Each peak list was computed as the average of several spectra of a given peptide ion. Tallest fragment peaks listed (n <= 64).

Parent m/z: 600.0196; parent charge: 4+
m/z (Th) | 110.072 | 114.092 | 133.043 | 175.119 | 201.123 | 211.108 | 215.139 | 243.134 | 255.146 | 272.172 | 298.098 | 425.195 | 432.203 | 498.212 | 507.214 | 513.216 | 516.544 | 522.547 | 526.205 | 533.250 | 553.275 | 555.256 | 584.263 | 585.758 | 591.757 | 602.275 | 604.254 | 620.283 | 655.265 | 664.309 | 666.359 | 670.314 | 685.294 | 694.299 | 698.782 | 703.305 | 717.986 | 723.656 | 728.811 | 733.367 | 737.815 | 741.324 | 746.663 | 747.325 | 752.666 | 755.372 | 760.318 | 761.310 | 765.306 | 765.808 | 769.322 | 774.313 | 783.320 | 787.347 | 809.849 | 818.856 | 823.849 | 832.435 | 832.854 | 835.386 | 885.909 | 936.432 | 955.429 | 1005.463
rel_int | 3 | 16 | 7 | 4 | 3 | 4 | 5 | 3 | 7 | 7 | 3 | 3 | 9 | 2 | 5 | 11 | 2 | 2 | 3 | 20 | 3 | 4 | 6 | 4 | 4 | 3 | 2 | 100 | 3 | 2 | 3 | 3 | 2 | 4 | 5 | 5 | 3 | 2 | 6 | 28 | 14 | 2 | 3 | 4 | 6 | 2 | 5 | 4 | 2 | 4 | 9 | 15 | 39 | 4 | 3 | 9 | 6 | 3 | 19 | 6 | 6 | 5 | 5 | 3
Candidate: (ac)-VSC(cam)HTTC(cam)YRPTC(cam)VISTC(cam)PR [99%]
Modifications: acetylation on the N-terminus, carbamidomethylation on C3, carbamidomethylation on C7, carbamidomethylation on C12 and carbamidomethylation on C17
Formula: C97H157N31O32S4
Theoretical neutral mass: 2396.0494 Da
Intensity explained: 70%
Backbone bonds with an ion: 16 of 18
Peak assignments: 175.119 [y1 +R] | 272.172 [y2 +P] | 432.203 [y3 +C(cam)] | 533.250 [y4 +T] | 620.283 [y5 +S] | 733.367 [y6 +I] | 832.435 [y7 +V] | 755.372 [y12 2+] | 835.386 [y13 2+ +C(cam)] | 885.909 [y14 2+ +T] | 936.432 [y15 2+ +T] | 670.314 [y16 3+ +H] | 723.656 [y17 3+ +C(cam)] | 752.666 [y18 3+ +S] | 526.205 [b4] | 604.254 [b9 2+] | 703.305 [b11 2+ +PT] | 783.320 [b12 2+ +C(cam)] | 522.547 [b12 3+] | 832.854 [b13 2+ +V] | 255.146 [y2-NH3] | 602.275 [y5-H2O] | 211.108 [b2-H2O] | 694.299 [b11-H2O 2+] | 774.313 [b12-H2O 2+] | 823.849 [b13-H2O 2+] | 114.092 [a1] | 201.123 [a2] | 498.212 [a4] | 298.098 [int C(cam)H] | 110.072 [immonium H] | 133.043 [immonium C(cam)]

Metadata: The sample under study is from Homo sapiens. The peptide ions were fragmented by HCD.